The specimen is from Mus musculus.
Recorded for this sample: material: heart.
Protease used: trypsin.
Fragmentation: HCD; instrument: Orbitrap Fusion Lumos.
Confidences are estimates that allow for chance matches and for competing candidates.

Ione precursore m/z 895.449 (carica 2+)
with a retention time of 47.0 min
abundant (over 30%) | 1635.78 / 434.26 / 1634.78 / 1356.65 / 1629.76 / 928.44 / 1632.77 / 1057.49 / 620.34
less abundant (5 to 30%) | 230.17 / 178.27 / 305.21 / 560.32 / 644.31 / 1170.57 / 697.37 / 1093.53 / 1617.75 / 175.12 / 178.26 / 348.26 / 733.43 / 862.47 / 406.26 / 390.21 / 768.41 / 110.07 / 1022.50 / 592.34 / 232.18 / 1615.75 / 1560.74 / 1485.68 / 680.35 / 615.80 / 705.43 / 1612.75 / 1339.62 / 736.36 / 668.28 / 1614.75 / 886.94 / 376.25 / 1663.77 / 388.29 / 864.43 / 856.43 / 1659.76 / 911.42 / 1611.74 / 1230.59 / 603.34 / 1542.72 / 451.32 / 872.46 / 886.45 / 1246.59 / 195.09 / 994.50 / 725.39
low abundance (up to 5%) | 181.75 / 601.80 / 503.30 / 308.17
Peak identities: 175.12 -> y1 +R | 390.21 -> y4 +GGT | 503.30 -> y5 +I | 560.32 -> y6 +G | 697.37 -> y7 +H | 768.41 -> y8 +A | 928.44 -> y9 +C(+57.02) | 1057.49 -> y10 +E | 1170.57 -> y11 +I | 1356.65 -> y12 +W | 434.26 -> b1 +(+304.21)-E | 620.34 -> b2 +W | 733.43 -> b3 +I | 862.47 -> b4 +E | 1022.50 -> b5 +C(+57.02) | 1093.53 -> b6 +A | 1230.59 -> b7 +H | 615.80 -> b7 2+ | 644.31 -> b8 2+ +G | 680.35 -> y7-NH3 | 911.42 -> y9-NH3 | 1339.62 -> y12-NH3 | 406.26 -> a1 | 592.34 -> a2 | 705.43 -> a3 | 994.50 -> a5 | 886.45 -> precursor-H2O 2+ | 886.94 -> precursor-NH3 2+ | 195.09 -> int(HG) | 308.17 -> int(HGI) | 110.07 -> imm H | 305.21 -> whole tag
Possible sequences: {"(+304.21)-EWIEC(+57.02)AHGIGGTR": 0.90}
Elemental formula: C71[13C]7H121N21[15N]2O23S | Calculated monoisotopic mass: 1788.8902 Da | Intensity explained: 52% | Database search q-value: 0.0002 | From protein: NADH dehydrogenase [ubiquinone] iron-sulfur protein 5 (Ndufs5, Q99LY9) | Position in protein: 39-51 | Taxon: Mus musculus | Order taken from the database: G10-T12